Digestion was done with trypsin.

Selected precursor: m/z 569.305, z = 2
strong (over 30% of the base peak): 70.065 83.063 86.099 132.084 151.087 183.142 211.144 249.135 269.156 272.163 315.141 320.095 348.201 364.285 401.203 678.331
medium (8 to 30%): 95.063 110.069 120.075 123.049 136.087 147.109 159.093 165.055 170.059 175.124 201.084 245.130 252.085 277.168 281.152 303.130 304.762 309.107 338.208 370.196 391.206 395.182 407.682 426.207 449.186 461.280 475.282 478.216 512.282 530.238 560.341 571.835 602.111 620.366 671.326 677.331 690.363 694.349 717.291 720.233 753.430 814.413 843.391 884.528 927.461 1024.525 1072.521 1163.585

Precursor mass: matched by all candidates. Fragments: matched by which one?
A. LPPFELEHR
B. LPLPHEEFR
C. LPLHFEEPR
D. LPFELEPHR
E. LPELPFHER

(C)
The b and y ion matches total 4 for A, 6 for B, 11 for C, 4 for D and 4 for E.

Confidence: 99%
Marked peaks:
70.065 imm(P)
86.099 a1
110.069 imm(H)
175.124 y1
183.142 a2
211.144 b2
272.163 y2
348.201 int. PLH
401.203 y3
407.682 y6++
461.280 b4
530.238 y4
677.331 y5
814.413 y6
927.461 y7
1024.525 y8